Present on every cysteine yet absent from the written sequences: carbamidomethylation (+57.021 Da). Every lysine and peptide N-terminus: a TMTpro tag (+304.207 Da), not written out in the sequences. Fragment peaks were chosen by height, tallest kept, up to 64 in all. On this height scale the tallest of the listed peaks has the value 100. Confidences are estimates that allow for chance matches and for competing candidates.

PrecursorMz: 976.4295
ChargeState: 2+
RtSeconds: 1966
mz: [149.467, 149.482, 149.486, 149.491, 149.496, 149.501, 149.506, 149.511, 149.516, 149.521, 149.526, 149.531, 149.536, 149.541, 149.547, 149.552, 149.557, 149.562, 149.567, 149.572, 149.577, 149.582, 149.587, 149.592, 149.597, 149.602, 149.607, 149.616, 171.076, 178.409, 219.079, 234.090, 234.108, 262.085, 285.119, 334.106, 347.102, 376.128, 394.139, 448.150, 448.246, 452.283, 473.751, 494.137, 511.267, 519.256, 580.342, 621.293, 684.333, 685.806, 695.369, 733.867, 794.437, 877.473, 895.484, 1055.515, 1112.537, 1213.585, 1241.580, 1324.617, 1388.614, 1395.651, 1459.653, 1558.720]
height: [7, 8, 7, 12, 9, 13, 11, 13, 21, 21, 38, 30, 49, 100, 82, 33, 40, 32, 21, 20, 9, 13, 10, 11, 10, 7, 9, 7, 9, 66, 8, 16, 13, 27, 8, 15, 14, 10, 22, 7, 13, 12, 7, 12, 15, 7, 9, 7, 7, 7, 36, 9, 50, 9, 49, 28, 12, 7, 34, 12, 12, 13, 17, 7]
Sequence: FGADVTCGEM[Oxidation]AVCTN
Confidence: 99%
Also possible: none
PTMs: oxidation on M10
Elemental formula: C73[13C]7H127N19[15N]2O29S3
Precursor mass error: -0.1 ppm
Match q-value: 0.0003
Source protein: tRNA-dihydrouridine(47) synthase [NAD(P)(+)]-like (DUS3L, Q96G46)
Organism: Homo sapiens
Stretches of unproven order: G2-A3, T14-N15
Peak labels:
234.108 → y2
394.139 → y3
452.283 → b1
580.342 → b3
695.369 → b4
794.437 → b5
895.484 → b6
1055.515 → b7
1112.537 → b8
1241.580 → b9
1388.614 → b10
1459.653 → b11
1558.720 → b12
376.128 → y3-H2O
877.473 → b6-H2O
1324.617 → b10-CH4SO
1395.651 → b11-CH4SO
1213.585 → a9
334.106 → GEM[Oxidation] internal
347.102 → CGE internal
448.150 → TCGE internal
494.137 → CGEM[Oxidation] internal

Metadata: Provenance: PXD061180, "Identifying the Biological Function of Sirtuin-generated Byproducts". Sample origin: Homo sapiens. Recorded for this sample: strain: HCT116; material: cell lysate; extract: soluble fraction after 48-58 °C heat gradient; multiplexed treatments: water control, O-acetyl-ADP-ribose, ADP-ribose, nicotinamide, NAD, AMP (1 mM each). Proteins were digested with trypsin. Instrument = Orbitrap Fusion Lumos; fragmentation = HCD.